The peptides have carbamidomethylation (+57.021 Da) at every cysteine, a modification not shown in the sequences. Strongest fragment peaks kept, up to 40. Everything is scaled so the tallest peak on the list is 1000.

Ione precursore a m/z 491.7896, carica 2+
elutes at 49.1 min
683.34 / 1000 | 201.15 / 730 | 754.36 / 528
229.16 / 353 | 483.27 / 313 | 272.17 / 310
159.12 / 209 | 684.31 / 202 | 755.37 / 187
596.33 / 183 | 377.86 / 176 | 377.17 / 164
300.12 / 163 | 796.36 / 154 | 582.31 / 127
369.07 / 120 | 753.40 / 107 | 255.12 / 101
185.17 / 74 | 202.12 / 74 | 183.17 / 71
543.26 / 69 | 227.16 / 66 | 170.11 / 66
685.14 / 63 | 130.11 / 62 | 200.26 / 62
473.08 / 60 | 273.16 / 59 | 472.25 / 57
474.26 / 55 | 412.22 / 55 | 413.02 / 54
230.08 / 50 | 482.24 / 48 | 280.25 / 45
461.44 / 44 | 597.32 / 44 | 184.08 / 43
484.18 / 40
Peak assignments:
mz,ion
185.17,y1
272.17,a2
280.25,y2-18
300.12,b2
412.22,y3
543.26,a5
582.31,y5
683.34,y6
684.31,y6 13C
796.36,y7
Likeliest peptide: WLTGLNLR[Label:13C(6)15N(4)] [99%]
Monoisotopic mass: 981.5635 Da; Mass error: +1.1 ppm; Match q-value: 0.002; Observed mass: 981.565 Da

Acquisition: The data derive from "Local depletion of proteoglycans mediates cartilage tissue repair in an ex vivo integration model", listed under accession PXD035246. The sample was sourced from Sus scrofa domesticus. Porcine articular cartilage explants were injured (cut) or left uninjured and cultured to study how damaged cartilage surfaces integrate. Newly synthesized proteins were labelled by pulsed SILAC (heavy arginine and lysine for 7 days after a light pre-culture) and the integration tissue was analysed by proteomics. The sample: material: articular cartilage explant; medium: SILAC DMEM with 10% dialyzed FBS, heavy arginine and lysine. The peptides come from proteins digested with trypsin. For these measurements the instrument was Orbitrap Fusion Lumos and fragmentation was done by HCD. Fragment masses are of low resolution, good to about 0.5 m/z.